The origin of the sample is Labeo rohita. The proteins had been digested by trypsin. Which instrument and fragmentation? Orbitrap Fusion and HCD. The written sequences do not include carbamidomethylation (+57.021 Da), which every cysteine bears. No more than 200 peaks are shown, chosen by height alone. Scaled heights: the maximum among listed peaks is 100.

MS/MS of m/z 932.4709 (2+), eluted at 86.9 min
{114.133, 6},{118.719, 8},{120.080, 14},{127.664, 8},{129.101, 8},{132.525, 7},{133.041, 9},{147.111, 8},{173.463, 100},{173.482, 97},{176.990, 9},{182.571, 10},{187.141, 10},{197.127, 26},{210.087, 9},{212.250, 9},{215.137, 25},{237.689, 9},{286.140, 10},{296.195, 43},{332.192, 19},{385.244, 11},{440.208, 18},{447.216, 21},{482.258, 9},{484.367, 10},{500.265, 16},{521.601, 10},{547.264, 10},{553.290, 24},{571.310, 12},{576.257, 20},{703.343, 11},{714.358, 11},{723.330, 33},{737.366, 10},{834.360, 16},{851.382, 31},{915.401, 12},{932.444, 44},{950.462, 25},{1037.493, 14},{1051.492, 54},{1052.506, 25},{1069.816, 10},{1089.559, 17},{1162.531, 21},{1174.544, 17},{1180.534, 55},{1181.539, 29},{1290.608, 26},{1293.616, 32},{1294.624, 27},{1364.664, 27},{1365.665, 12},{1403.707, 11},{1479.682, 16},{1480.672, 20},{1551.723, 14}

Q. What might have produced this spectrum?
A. LTVADALETVQFEDGQK (0.99)

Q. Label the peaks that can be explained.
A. 1180.534: y10, 1051.492: y9, 296.195: b3-18, 723.330: y6, 1293.616: y11, 851.382: y7, 1181.539: y10 13C, 1294.624: y11 13C, 1364.664: y12, 197.127: b2-18, 950.462: y8, 215.137: b2, 553.290: b6-18, 447.216: y4, 1162.531: y10-18, 576.257: y5, 332.192: y3, 500.265: b5, 1479.682: y13, 834.360: y7-17, 120.080: imm(F), 1365.665: y12 13C, 571.310: b6, 385.244: b4, 286.140: internal VAD, 187.141: a2, 482.258: b5-18, 129.101: y1-18, 147.111: y1